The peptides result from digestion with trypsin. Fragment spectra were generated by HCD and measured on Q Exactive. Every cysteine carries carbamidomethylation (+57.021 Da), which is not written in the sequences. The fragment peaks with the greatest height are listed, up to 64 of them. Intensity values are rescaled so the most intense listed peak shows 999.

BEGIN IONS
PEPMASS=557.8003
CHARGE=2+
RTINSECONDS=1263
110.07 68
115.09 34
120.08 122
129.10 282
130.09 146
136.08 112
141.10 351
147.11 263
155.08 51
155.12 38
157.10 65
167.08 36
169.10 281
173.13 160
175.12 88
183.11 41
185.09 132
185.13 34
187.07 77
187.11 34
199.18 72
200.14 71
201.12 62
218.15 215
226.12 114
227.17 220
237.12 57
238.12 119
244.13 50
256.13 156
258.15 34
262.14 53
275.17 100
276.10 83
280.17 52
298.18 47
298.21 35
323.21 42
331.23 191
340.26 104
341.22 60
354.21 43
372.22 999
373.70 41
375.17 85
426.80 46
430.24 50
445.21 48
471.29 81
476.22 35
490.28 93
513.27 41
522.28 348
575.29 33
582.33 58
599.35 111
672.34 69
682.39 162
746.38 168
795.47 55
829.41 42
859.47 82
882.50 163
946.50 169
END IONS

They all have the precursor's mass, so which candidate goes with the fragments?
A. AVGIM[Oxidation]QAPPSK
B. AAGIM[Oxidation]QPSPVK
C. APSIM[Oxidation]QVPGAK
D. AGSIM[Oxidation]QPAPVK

Answer: C

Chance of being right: 0.99
Fragment annotation: 129.10 (y1-18), 130.09 (y1-17), 141.10 (a2), 147.11 (y1), 155.08 (int PG), 157.10 (int PS-28), 167.08 (int PS-18), 169.10 (b2), 185.09 (int PS), 200.14 (y2-18), 201.12 (y2-17), 218.15 (y2), 226.12 (int PGA), 238.12 (b3-18), 256.13 (b3), 258.15 (y3-17), 275.17 (y3), 276.10 (int M[Oxidation]Q), 280.17 (int PSI-18), 298.18 (int PSI), 354.21 (y4-18), 372.22 (y4), 373.70 (y7^2), 375.17 (int M[Oxidation]QV), 430.24 (y8^2), 445.21 (int PSIM[Oxidation]), 471.29 (y5), 476.22 (int SIM[Oxidation]Q), 490.28 (y10-64^2), 513.27 (y10-18^2), 522.28 (y10^2), 582.33 (y6-17), 599.35 (y6), 672.34 (int PSIM[Oxidation]QV), 682.39 (y7-64), 746.38 (y7), 795.47 (y8-64), 859.47 (y8), 882.50 (y9-64), 946.50 (y9)